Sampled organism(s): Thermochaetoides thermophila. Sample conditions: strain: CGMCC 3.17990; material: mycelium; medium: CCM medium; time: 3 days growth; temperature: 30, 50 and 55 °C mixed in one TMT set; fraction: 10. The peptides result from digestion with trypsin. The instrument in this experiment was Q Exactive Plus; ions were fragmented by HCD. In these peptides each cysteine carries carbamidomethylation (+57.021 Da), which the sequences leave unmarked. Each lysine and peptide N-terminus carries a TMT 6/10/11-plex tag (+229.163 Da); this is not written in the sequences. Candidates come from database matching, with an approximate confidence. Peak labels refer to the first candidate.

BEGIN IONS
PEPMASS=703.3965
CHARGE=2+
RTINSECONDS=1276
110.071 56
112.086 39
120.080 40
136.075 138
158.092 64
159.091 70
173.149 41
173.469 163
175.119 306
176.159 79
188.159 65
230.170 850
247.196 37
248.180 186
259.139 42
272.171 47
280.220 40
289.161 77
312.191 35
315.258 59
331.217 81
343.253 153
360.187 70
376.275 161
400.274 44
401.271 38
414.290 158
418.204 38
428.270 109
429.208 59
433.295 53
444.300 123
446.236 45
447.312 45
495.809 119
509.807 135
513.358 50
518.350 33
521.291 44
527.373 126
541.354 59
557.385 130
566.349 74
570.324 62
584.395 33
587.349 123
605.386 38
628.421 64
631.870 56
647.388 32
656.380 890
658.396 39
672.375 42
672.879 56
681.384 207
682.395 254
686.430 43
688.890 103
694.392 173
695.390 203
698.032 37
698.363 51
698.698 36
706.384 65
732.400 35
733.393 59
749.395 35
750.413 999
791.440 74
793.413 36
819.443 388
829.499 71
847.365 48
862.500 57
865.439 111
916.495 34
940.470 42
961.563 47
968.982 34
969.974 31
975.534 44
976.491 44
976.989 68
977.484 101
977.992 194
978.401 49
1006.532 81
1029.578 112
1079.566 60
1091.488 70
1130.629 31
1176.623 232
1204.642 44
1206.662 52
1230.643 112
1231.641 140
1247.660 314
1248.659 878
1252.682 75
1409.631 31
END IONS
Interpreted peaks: 175.119 is y1 +R | 587.349 is y5 | 750.413 is y6 +Y | 865.439 is y7 +D | 1079.566 is y9 +TI | 428.270 is b2 +PT | 541.354 is b3 +I | 656.380 is b4 +D | 819.443 is b5 +Y | 916.495 is b6 +P | 1029.578 is b7 +L | 1130.629 is b8 +T | 158.092 is y1-NH3 | 259.139 is y2-NH3 | 360.187 is y3-NH3 | 570.324 is y5-NH3 | 732.400 is y6-H2O | 733.393 is y6-NH3 | 400.274 is a2 | 513.358 is a3 | 694.392 is precursor-H2O^2+ | 312.191 is internal-PLT | 112.086 is imm(R-NH3) | 136.075 is imm(Y) | 230.170 is whole tag
Best match: PTIDYPLTTR, probability 99%
Mods: only the fixed ones
Calculated monoisotopic mass: 1404.7816 Da
Error: -2.2 ppm
Share of listed intensity explained: 41%
Bonds covered: 9 of 9
Measured neutral mass: 1404.778 Da
Specificity: one end was not made by the enzyme
Stretches of unproven order: none